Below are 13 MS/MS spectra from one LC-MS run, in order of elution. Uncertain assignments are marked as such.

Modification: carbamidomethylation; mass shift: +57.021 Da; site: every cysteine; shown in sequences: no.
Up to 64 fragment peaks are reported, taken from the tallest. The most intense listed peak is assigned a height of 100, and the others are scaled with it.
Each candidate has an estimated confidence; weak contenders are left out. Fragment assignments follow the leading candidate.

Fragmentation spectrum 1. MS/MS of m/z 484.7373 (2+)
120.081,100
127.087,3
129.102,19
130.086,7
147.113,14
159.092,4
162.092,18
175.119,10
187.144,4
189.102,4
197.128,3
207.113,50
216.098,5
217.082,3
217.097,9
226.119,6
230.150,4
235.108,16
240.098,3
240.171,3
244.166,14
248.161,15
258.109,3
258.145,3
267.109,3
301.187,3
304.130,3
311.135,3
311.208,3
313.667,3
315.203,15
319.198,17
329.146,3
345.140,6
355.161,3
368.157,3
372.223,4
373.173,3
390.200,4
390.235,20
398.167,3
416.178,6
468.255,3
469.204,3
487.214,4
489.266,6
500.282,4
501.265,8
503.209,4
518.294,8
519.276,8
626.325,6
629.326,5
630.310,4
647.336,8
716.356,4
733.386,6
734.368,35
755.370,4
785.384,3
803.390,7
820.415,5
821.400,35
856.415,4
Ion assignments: 147.11: y1, 248.16: y2, 319.20: y3, 390.24: y4, 518.29: y5, 647.34: y6, 734.37: y7, 821.40: y8, 235.11: b2, 129.10: y1-H2O, 130.09: y1-NH3, 230.15: y2-H2O, 301.19: y3-H2O, 372.22: y4-H2O, 500.28: y5-H2O, 501.27: y5-NH3, 629.33: y6-H2O, 630.31: y6-NH3, 716.36: y7-H2O, 803.39: y8-H2O, 217.10: b2-H2O, 304.13: b3-H2O, 207.11: a2, 217.08: internal SQ[Deamidated], 258.11: internal Q[Deamidated]Q, 329.15: internal Q[Deamidated]QA, 345.14: internal SQ[Deamidated]Q, 416.18: internal SQ[Deamidated]QA, 120.08: imm. F
Candidates:
1) FSSQ[Deamidated]QAATK	leaning, 80%
2) FSSQQ[Deamidated]AATK	doubtful, 15%
Localization is not certain.

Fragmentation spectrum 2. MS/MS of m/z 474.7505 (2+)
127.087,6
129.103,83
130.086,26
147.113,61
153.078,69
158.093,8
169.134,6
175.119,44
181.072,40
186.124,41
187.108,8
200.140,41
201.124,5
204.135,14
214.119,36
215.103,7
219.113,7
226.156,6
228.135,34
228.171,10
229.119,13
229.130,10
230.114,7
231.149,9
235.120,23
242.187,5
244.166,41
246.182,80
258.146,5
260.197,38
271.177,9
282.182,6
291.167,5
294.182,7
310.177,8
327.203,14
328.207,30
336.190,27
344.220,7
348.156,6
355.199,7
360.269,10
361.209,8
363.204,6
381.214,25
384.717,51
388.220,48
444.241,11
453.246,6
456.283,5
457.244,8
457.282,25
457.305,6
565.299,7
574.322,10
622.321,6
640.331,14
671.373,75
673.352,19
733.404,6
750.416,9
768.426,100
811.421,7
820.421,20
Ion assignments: 147.11: y1, 204.14: y2, 291.17: y3, 388.22: y4, 574.32: y6, 671.37: y7, 336.19: y7^2, 768.43: y8, 384.72: y8^2, 181.07: b1, 129.10: y1-H2O, 130.09: y1-NH3, 186.12: y2-H2O, 187.11: y2-NH3, 457.24: y5-H2O, 750.42: y8-H2O, 153.08: a1, 294.18: internal PPV, 381.21: internal PPVS, 565.30: internal PPVSPS
Candidates:
1) [Carbamyl]-HPPVSPSGK	confident, 99%

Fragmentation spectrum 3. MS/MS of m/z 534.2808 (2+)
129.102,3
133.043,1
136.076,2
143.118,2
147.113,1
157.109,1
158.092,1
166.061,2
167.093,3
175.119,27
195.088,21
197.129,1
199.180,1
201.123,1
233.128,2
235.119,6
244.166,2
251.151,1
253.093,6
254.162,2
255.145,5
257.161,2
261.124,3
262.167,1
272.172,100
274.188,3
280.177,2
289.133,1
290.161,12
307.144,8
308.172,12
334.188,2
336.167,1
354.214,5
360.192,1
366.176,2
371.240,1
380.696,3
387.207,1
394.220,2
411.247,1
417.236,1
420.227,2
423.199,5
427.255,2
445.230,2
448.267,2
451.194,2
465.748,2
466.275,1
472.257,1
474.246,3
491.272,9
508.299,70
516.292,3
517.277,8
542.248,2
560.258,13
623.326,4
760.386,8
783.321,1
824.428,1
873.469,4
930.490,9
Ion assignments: 175.12: y1, 274.19: y2, 411.25: y3, 508.30: y4, 623.33: y5, 760.39: y6, 380.70: y6^2, 873.47: y7, 930.49: y8, 465.75: y8^2, 195.09: b2, 308.17: b3, 445.23: b4, 560.26: b5, 157.11: y1-H2O, 158.09: y1-NH3, 257.16: y2-NH3, 394.22: y3-NH3, 491.27: y4-NH3, 290.16: b3-H2O, 542.25: b5-H2O, 167.09: a2, 280.18: a3, 417.24: a4, 235.12: internal PH, 251.15: internal IH, 253.09: internal HD, 334.19: internal PHV, 366.18: internal IHD, 423.20: internal GIHD
Candidates:
1) HGIHDPHVR	confident, 99%

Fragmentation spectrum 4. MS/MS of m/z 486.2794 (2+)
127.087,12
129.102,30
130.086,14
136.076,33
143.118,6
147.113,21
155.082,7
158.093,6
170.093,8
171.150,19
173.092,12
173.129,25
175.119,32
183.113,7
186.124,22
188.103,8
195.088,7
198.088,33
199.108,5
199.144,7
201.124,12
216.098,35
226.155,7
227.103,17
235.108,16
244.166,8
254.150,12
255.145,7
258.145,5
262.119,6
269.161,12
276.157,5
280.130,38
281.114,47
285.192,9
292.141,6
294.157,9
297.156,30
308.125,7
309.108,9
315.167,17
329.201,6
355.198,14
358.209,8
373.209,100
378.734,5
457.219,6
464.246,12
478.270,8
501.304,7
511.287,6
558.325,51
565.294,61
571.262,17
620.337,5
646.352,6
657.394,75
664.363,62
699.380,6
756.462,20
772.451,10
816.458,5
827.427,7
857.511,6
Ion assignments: 147.11: y1, 276.16: y2, 373.21: y3, 501.30: y4, 558.33: y5, 657.39: y6, 329.20: y6^2, 756.46: y7, 378.73: y7^2, 857.51: y8, 216.10: b2, 315.17: b3, 129.10: y1-H2O, 130.09: y1-NH3, 258.15: y2-H2O, 355.20: y3-H2O, 198.09: b2-H2O, 297.16: b3-H2O, 188.10: a2, 171.15: internal VV-CO, 173.13: internal TV-CO, 183.11: internal TV-H2O, 186.12: internal GK, 199.11: internal PE-CO, 199.14: internal VV, 201.12: internal TV, 226.16: internal KP, 227.10: internal PE, 285.19: internal VGK
Candidates:
1) [Carbamyl]-ATVVGKPEK	confident, 99%

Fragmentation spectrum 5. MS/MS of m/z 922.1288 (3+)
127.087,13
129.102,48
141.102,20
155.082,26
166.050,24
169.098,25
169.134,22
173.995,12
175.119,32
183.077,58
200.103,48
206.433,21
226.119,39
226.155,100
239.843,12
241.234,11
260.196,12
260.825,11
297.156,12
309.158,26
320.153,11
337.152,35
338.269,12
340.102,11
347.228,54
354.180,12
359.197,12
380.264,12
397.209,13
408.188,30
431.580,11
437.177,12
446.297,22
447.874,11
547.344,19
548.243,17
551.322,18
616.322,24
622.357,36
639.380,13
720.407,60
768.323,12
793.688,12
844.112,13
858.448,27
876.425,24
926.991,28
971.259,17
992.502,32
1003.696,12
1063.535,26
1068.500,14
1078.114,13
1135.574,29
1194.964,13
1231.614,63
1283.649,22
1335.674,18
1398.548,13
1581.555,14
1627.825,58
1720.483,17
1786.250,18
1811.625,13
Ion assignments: 347.23: y3, 446.30: y4, 547.34: y5, 992.50: y9, 1063.54: y10, 1231.61: y12, 616.32: y12^2, 1627.83: y16, 926.99: y18^2, 200.10: b2, 354.18: b4, 129.10: y1-H2O, 183.08: b2-NH3, 337.15: b4-NH3, 408.19: b5-NH3, 226.12: internal GPA, 297.16: internal GPAA, 397.21: internal PVEA, 551.32: internal PKPVE, 622.36: internal PKPVEA
Candidates:
1) AQGPAASAEEPKPVEAPAAN[Deamidated]SDQTVTVK	tentative, 50%
2) AQGPAASAEEPKPVEAPAANSDQ[Deamidated]TVTVK	tentative, 40%
Localization is not certain.

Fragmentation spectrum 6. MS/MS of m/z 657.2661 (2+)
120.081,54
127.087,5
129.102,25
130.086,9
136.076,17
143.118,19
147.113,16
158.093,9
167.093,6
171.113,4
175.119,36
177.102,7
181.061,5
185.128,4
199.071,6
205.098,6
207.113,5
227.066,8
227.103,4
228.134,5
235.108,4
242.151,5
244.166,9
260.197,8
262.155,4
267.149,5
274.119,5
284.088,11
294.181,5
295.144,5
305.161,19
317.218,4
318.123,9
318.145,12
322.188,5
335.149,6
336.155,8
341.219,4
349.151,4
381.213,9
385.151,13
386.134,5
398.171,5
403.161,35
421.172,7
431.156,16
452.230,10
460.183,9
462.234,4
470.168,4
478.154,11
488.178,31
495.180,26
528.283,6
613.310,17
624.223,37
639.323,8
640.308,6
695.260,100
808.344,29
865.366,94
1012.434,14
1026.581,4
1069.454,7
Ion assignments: 175.12: y1, 335.15: y2, 495.18: y3, 624.22: y4, 695.26: y5, 808.34: y6, 865.37: y7, 1012.43: y8, 1069.45: y9, 158.09: y1-NH3, 318.12: y2-NH3, 478.15: y3-NH3, 227.07: b2-H2O, 284.09: b3-H2O, 431.16: b4-H2O, 488.18: b5-H2O, 143.12: internal GL-CO, 171.11: internal GL, 177.10: internal GF-CO, 185.13: internal LA, 205.10: internal GF, 242.15: internal GLA, 120.08: imm. F
Candidates:
1) EN[Deamidated]GFGLAECCR	confident, 99%

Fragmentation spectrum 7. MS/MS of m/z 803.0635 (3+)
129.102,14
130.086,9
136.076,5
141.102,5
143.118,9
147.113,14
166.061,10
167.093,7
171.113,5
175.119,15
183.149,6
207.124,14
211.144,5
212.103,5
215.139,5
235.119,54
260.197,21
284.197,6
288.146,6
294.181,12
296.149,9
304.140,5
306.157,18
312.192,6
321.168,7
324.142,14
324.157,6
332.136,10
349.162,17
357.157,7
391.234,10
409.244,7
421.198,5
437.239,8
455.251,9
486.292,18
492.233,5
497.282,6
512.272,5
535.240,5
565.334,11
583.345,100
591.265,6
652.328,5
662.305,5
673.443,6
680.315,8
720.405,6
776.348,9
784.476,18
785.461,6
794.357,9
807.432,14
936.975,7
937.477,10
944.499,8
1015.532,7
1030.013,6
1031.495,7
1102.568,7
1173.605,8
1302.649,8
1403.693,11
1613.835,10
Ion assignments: 147.11: y1, 260.20: y2, 486.29: y4, 583.35: y5, 720.41: y6, 807.43: y7, 944.50: y8, 1015.53: y9, 1102.57: y10, 1173.61: y11, 1302.65: y12, 1403.69: y13, 1613.84: y15, 936.98: y18^2, 1030.01: y19^2, 212.10: b2, 349.16: b3, 535.24: b4, 794.36: b7, 129.10: y1-H2O, 130.09: y1-NH3, 565.33: y5-H2O, 776.35: b7-H2O, 321.17: a3, 183.15: internal PL-CO, 207.12: internal PH-CO, 211.14: internal PL, 215.14: internal LT, 235.12: internal PH, 294.18: internal PLT-H2O, 312.19: internal PLT, 324.16: internal PPE, 421.20: internal PHW, 437.24: internal PPEI, 512.27: internal PLTEA, 680.32: internal PHWTSA, 937.48: y18^2 M+1
Candidates:
1) [Carbamyl]-APHWTSAPLTEASAHSHPPEIK	confident, 99%

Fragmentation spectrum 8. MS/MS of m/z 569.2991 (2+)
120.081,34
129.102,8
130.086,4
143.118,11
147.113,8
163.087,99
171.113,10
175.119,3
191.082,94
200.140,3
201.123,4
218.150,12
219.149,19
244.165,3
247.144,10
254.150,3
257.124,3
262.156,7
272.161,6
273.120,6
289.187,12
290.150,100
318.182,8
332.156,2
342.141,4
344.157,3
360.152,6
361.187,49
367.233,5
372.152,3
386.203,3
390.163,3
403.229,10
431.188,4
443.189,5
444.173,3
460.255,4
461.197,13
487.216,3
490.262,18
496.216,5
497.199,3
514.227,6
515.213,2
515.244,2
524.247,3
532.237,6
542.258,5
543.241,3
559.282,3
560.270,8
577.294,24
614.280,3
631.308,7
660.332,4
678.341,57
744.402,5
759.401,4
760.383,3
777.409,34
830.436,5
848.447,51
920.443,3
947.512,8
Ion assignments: 147.11: y1, 218.15: y2, 289.19: y3, 403.23: y4, 490.26: y5, 577.29: y6, 678.34: y7, 777.41: y8, 848.45: y9, 947.51: y10, 191.08: b1, 290.15: b2, 361.19: b3, 460.26: b4, 920.44: b9, 129.10: y1-H2O, 130.09: y1-NH3, 200.14: y2-H2O, 201.12: y2-NH3, 272.16: y3-NH3, 386.20: y4-NH3, 559.28: y6-H2O, 560.27: y6-NH3, 660.33: y7-H2O, 759.40: y8-H2O, 760.38: y8-NH3, 830.44: y9-H2O, 163.09: a1, 262.16: a2, 143.12: internal VA-CO, 171.11: internal VA, 257.12: internal NAA, 273.12: internal SNA, 344.16: internal SNAA, 360.15: internal SSNA, 390.16: internal TSSN, 120.08: imm. F
Candidates:
1) [Carbamyl]-FVAVTSSNAAK	confident, 99%

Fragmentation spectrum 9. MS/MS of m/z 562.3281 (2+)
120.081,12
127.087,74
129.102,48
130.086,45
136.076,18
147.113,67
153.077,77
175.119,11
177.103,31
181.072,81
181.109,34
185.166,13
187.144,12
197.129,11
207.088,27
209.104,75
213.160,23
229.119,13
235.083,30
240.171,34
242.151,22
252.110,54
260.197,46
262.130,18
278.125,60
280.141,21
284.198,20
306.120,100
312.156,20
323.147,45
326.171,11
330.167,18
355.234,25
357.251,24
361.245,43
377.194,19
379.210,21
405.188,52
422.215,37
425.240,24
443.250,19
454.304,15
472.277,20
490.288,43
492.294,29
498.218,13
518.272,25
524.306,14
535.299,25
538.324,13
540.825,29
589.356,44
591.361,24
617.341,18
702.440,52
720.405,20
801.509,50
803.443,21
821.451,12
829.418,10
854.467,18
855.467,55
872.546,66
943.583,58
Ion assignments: 147.11: y1, 260.20: y2, 361.25: y3, 490.29: y4, 589.36: y5, 702.44: y6, 801.51: y7, 872.55: y8, 943.58: y9, 181.07: b1, 252.11: b2, 323.15: b3, 422.22: b4, 535.30: b5, 129.10: y1-H2O, 130.09: y1-NH3, 472.28: y4-H2O, 153.08: a1, 185.17: internal VL-CO, 213.16: internal VL, 229.12: internal VE, 242.15: internal AAV, 284.20: internal AVL, 312.16: internal VET-H2O, 330.17: internal VET, 355.23: internal AAVL, 443.25: internal LVET
Candidates:
1) [Carbamyl]-HAAVLVETIK	confident, 99%

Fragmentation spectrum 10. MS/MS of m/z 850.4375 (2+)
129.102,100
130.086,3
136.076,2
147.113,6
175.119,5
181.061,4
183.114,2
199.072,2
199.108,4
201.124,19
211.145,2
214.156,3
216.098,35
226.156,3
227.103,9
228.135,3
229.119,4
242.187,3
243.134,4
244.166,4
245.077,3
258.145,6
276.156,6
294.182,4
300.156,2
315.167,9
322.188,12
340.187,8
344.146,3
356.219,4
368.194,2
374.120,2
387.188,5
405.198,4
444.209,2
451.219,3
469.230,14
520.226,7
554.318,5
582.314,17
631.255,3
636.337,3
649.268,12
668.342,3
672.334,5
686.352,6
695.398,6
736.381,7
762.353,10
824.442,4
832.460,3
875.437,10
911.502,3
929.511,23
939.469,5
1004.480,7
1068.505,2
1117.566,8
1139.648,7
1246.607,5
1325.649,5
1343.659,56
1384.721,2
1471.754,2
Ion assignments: 147.11: y1, 276.16: y2, 405.20: y3, 520.23: y4, 649.27: y5, 762.35: y6, 875.44: y7, 1004.48: y8, 1117.57: y9, 1246.61: y10, 1343.66: y11, 672.33: y11^2, 1471.75: y12, 736.38: y12^2, 229.12: b2, 129.10: y1-H2O, 130.09: y1-NH3, 258.15: y2-H2O, 387.19: y3-H2O, 631.26: y5-H2O, 1325.65: y11-H2O, 340.19: b3-NH3, 582.31: b10-NH3^2, 201.12: a2, 199.11: internal PQ[Deamidated]-CO, 226.16: internal KP, 227.10: internal PQ[Deamidated], 242.19: internal IK, 243.13: internal Q[Deamidated]L, 245.08: internal ED, 356.22: internal LEL, 374.12: internal EDE, 469.23: internal PQ[Deamidated]LE, 695.40: internal PQ[Deamidated]LELI
Candidates:
1) DIKPQ[Deamidated]LELIEDEEK	confident, 99%

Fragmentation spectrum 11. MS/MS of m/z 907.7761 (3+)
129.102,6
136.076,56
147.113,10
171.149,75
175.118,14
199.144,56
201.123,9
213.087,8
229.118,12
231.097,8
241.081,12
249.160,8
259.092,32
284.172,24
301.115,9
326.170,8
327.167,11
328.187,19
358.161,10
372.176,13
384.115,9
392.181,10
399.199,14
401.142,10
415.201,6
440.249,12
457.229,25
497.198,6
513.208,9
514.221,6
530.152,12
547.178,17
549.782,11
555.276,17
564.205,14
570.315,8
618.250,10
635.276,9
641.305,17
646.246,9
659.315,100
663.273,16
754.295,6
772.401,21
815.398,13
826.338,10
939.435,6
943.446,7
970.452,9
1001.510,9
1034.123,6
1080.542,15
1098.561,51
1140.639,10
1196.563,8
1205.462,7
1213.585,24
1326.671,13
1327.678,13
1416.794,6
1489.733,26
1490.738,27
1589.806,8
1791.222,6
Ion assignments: 147.11: y1, 284.17: y2, 399.20: y3, 659.32: y5, 772.40: y6, 1001.51: y8, 1098.56: y9, 549.78: y9^2, 1213.59: y10, 1326.67: y11, 1489.73: y12, 199.14: b2, 328.19: b3, 457.23: b4, 570.32: b5, 970.45: b9, 129.10: y1-H2O, 641.31: y5-H2O, 1080.54: y9-H2O, 1196.56: y10-NH3, 171.15: a2, 201.12: internal VE-CO, 213.09: internal DP, 229.12: internal VE, 231.10: internal EE-CO, 241.08: internal EE-H2O, 259.09: internal EE, 326.17: internal IDP, 327.17: internal PTQ, 358.16: internal VEE, 372.18: internal EEI, 392.18: internal YID, 401.14: internal N[Deamidated]GNN, 440.25: internal PTQL, 513.21: internal PYDH, 136.08: imm. Y, 1327.68: y11 M+1, 1490.74: y12 M+1
Candidates:
1) VVEEIN[Deamidated]GNNYVYIDPTQLPYDHK	tentative, 55%
2) VVEEINGNN[Deamidated]YVYIDPTQLPYDHK	doubtful, 20%
3) VVEEINGNNYVYIDPTQLPYDHK isolated at M+1	doubtful, 15%
4) VVEEINGN[Deamidated]NYVYIDPTQLPYDHK	doubtful, 10%

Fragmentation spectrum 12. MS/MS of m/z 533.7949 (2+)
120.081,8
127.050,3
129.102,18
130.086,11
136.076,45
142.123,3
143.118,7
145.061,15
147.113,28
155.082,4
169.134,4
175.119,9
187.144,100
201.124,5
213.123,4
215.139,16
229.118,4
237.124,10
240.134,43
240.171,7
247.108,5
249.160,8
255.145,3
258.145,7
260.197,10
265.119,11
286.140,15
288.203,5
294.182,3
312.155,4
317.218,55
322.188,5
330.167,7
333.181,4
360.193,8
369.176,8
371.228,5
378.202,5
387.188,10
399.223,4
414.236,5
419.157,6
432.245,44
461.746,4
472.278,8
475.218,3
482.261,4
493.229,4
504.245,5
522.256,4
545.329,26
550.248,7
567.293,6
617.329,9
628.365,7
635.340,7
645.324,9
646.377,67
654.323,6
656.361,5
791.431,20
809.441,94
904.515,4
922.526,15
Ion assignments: 147.11: y1, 260.20: y2, 317.22: y3, 432.25: y4, 545.33: y5, 646.38: y6, 809.44: y7, 922.53: y8, 145.06: b1, 258.15: b2, 522.26: b4, 635.34: b5, 129.10: y1-H2O, 130.09: y1-NH3, 414.24: y4-H2O, 628.37: y6-H2O, 791.43: y7-H2O, 904.52: y8-H2O, 240.13: b2-H2O, 504.25: b4-H2O, 617.33: b5-H2O, 187.14: internal TI-CO, 201.12: internal ID-CO, 215.14: internal TI, 229.12: internal ID, 237.12: internal YT-CO, 247.11: internal YT-H2O, 265.12: internal YT, 286.14: internal IDG, 312.16: internal TID-H2O, 330.17: internal TID, 360.19: internal IYT-H2O, 378.20: internal IYT, 387.19: internal TIDG, 399.22: internal IDGL, 493.23: internal YTID, 136.08: imm. Y
Candidates:
1) [Carbamyl]-TIYTIDGLK	confident, 99%

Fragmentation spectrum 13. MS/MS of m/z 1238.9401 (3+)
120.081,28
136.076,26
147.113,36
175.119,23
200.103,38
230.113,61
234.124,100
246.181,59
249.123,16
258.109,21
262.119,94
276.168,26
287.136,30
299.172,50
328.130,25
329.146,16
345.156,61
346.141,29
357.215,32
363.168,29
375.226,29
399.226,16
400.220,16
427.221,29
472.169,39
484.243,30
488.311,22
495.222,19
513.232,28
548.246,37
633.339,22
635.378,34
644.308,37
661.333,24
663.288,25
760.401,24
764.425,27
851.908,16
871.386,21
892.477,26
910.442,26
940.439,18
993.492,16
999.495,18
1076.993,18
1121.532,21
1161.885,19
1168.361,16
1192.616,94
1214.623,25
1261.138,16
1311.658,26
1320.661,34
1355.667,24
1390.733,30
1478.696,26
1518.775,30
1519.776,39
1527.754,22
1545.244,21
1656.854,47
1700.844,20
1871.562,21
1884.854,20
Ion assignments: 147.11: y1, 246.18: y2, 375.23: y3, 488.31: y4, 635.38: y5, 764.43: y6, 892.48: y7, 1390.73: y12, 1519.78: y13, 1656.85: y14, 1214.62: y22^2, 1320.66: y24^2, 1527.75: y28^2, 262.12: b2, 363.17: b3, 548.25: b5, 661.33: b6, 760.40: b7, 357.22: y3-H2O, 1311.66: y24-H2O^2, 345.16: b3-H2O, 346.14: b3-NH3, 644.31: b6-NH3, 234.12: a2, 633.34: a6, 200.10: internal AQ, 230.11: internal TQ, 249.12: internal FT, 258.11: internal QE, 287.14: internal TQG, 299.17: internal QGL, 399.23: internal GLVE, 400.22: internal TQGL, 472.17: internal PDGSD, 120.08: imm. F
Candidates:
1) NFTQGLVEDAPDGSDASQLLHQ[Deamidated]AEVAQQEFLEVK	leaning, 65%
2) NFTQGLVEDAPDGSDASQLLHQAEVAQQEFLEVK isolated at M+1	doubtful, 15%
The extra dalton could be deamidation or an isotope peak.

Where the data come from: The sample comes from Homo sapiens. Experimental condition: clinical group: histologically normal; time: fetal; material: brain; extract: basic reversed-phase peptide fractionation; method: basic reversed-phase fractionation, LTQ Orbitrap Elite; fraction: 08. The digestion used trypsin. Fragmentation | HCD.